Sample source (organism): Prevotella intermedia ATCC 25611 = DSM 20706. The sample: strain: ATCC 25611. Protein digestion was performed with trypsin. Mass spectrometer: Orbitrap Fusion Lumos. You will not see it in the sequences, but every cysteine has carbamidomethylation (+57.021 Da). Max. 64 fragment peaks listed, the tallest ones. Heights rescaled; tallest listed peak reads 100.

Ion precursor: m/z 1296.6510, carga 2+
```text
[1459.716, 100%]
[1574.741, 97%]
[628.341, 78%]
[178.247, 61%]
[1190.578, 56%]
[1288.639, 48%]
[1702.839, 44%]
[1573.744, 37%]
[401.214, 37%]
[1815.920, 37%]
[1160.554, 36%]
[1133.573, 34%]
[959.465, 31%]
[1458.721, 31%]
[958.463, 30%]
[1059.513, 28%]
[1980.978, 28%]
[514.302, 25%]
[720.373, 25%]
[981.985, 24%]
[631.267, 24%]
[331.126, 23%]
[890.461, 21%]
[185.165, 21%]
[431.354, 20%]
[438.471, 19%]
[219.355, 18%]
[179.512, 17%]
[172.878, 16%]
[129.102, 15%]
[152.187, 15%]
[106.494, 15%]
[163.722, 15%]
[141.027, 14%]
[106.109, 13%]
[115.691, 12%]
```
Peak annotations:
  1459.716 y13
  1574.741 y14
  628.341 y5
  1190.578 y22++
  1702.839 y15
  401.214 y3
  1815.920 y16
  1160.554 y10
  1133.573 b11
  959.465 y8 13C
  958.463 y8
  1059.513 y9
  514.302 y4
  331.126 int(TND)
  890.461 b9
  185.165 a2
Peptide: IVSGGEAYLKDGELTTTNDNLPER
Probability: 0.90
Modified residues: none; Elemental formula: C110H178N30O42; Precursor mass error: +6.2 ppm; Intensity explained: 60%; Bond coverage: 11 of 23; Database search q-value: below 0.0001; Order not shown by the fragments: I1-V2, S3-Y8, G12-L14, T17-D19, P22-R24